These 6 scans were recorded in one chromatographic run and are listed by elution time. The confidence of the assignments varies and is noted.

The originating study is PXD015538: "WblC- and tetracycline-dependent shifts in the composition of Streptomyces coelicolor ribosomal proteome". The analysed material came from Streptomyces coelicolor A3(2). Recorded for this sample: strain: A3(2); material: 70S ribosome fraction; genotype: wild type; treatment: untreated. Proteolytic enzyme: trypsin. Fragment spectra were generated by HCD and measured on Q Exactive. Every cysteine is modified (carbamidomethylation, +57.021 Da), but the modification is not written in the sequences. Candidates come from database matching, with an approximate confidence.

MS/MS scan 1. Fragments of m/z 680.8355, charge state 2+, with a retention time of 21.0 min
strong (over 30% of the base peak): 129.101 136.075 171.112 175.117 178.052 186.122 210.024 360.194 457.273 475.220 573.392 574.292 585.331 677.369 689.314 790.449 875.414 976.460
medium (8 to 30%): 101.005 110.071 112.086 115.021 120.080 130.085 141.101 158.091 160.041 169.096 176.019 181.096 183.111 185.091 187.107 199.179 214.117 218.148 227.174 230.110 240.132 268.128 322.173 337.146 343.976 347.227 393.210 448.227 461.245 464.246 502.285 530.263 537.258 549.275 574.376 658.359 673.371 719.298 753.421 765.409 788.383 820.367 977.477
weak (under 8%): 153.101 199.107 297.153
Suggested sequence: LSSPTSVDVN(deam)GQR
ID confidence: firm
PTMs: deamidation on N10 | Observed mass: 1359.656 Da | Order not shown by the fragments: L1-S3, G11-Q12
Peaks accounted for: 112.086 -> R-17 immonium; 158.091 -> y1-17; 175.117 -> y1; 183.111 -> b2-18; 360.194 -> y3; 475.220 -> y4; 537.258 -> y10(2+); 574.292 -> y5; 689.314 -> y6; 788.383 -> y7; 875.414 -> y8; 976.460 -> y9

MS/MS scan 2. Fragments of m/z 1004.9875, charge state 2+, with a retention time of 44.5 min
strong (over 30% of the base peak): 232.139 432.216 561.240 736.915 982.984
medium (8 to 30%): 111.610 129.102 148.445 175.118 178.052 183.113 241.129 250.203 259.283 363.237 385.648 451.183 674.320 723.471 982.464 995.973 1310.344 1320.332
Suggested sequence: TRGMDITVVTTATNDAEGR selected as M+1
ID confidence: good
PTMs: none | Observed mass: 2007.960 Da (M+1 peak) | Order not shown by the fragments: T1-D5, T7-D15, A16-E17
Peaks accounted for: 175.118 -> y1; 232.139 -> y2; 241.129 -> b2-17; 432.216 -> y4; 561.240 -> b5; 674.320 -> b6; 995.973 -> p-17(2+)

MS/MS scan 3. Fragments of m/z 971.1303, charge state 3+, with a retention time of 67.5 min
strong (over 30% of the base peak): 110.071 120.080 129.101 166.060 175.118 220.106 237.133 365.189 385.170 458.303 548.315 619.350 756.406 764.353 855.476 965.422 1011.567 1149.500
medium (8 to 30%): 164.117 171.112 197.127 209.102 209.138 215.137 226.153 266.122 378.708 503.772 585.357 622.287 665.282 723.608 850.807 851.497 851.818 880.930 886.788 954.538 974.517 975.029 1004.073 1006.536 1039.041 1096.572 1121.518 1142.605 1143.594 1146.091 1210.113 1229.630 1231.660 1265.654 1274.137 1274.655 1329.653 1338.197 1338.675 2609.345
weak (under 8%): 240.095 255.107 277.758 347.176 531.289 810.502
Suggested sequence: DRYTEVSGGPSPTADFSMGVVHAPYLR selected as M+2
ID confidence: firm
PTMs: none | Observed mass: 2910.369 Da (M+2 peak) | Order not shown by the fragments: D1-E5, S7-G9, P10-S11, P12-F16, P24-L26
Peaks accounted for: 110.071 -> H immonium; 120.080 -> F immonium; 175.118 -> y1; 209.102 -> HA internal; 209.138 -> VH-28 internal; 237.133 -> VH internal; 255.107 -> b2-17; 378.708 -> y6(2+); 385.170 -> PTAD internal; 531.289 -> y4-17; 548.315 -> y4; 619.350 -> y5; 665.282 -> b5; 756.406 -> y6; 764.353 -> b6; 855.476 -> y7; 880.930 -> y16(2+); 954.538 -> y8; 965.422 -> b9; 1011.567 -> y9; 1121.518 -> a11; 1142.605 -> y10; 1149.500 -> b11; 1229.630 -> y11

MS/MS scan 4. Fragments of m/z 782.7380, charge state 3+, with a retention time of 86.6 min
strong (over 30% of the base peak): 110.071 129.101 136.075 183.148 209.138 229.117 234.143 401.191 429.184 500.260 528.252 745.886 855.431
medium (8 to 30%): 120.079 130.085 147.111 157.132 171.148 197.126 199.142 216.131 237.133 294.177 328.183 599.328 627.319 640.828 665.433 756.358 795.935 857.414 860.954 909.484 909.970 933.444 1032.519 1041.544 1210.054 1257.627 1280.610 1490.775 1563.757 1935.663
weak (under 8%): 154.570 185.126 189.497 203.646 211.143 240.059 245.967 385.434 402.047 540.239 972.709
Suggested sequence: AGYHVVEVPITFVERELGDSK selected as M+1
ID confidence: good
PTMs: none | Observed mass: 2345.192 Da (M+1 peak) | Order not shown by the fragments: A1-H4, P9-I10, T11-F12, E14-D19
Peaks accounted for: 110.071 -> H immonium; 120.079 -> F immonium; 129.101 -> y1-18; 130.085 -> y1-17; 136.075 -> Y immonium; 147.111 -> y1; 171.148 -> VV-28 internal; 183.148 -> PI-28 internal; 197.126 -> VP internal; 199.142 -> VV internal; 209.138 -> HV-28 internal; 211.143 -> PI internal; 216.131 -> y2-18; 229.117 -> VE internal; 234.143 -> y2; 237.133 -> HV internal; 328.183 -> VVE internal; 401.191 -> a4; 429.184 -> b4; 500.260 -> a5; 528.252 -> b5; 599.328 -> a6; 627.319 -> b6; 640.828 -> y11(2+); 745.886 -> y13(2+); 756.358 -> b7; 855.431 -> b8; 909.484 -> y16(2+); 933.444 -> y8; 1032.519 -> y9; 1490.775 -> y13

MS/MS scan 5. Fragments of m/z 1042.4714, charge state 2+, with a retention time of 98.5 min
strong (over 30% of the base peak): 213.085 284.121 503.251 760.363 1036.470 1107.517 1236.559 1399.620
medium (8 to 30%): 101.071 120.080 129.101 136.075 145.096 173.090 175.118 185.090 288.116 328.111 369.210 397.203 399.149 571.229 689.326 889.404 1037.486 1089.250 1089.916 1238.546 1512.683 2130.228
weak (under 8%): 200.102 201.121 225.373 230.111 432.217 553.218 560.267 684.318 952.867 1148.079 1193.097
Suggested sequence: TADPDALYEAFEAWAQER selected as M+1
ID confidence: firm
PTMs: none | Observed mass: 2082.928 Da (M+1 peak) | Order not shown by the fragments: T1-A2, P4-A6, Q16-E17
Peaks accounted for: 101.071 -> Q immonium; 120.080 -> F immonium; 136.075 -> Y immonium; 145.096 -> a2; 173.090 -> b2; 175.118 -> y1; 185.090 -> DP-28 internal; 200.102 -> AQ internal; 213.085 -> DP internal; 284.121 -> ADP internal; 288.116 -> b3; 328.111 -> DPD internal; 397.203 -> PDAL internal; 399.149 -> ADPD internal; 432.217 -> y3; 503.251 -> y4; 553.218 -> b6-18; 560.267 -> PDALY internal; 571.229 -> b6; 684.318 -> b7; 689.326 -> y5; 760.363 -> y6; 889.404 -> y7; 1036.470 -> y8; 1107.517 -> y9; 1236.559 -> y10; 1399.620 -> y11; 1512.683 -> y12

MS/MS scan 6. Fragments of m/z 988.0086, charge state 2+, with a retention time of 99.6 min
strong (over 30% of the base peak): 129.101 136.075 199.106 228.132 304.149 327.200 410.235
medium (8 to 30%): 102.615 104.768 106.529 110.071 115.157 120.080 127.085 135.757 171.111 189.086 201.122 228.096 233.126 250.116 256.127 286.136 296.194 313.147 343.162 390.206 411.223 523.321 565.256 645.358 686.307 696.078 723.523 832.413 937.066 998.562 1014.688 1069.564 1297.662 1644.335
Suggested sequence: (carb)-AIVTLAEGDRIDIFGGPTS
ID confidence: tentative
Observed mass: 1974.003 Da
Peaks accounted for: 120.080 -> F immonium; 171.111 -> PT-28 internal; 189.086 -> y2-18; 199.106 -> PT internal; 201.122 -> VT internal; 228.132 -> b2; 256.127 -> GPT internal; 286.136 -> y3-18; 304.149 -> y3; 313.147 -> GGPT internal; 327.200 -> b3; 343.162 -> y4-18; 410.235 -> b4-18; 523.321 -> b5-18; 565.256 -> y6; 1069.564 -> b10; 1297.662 -> b12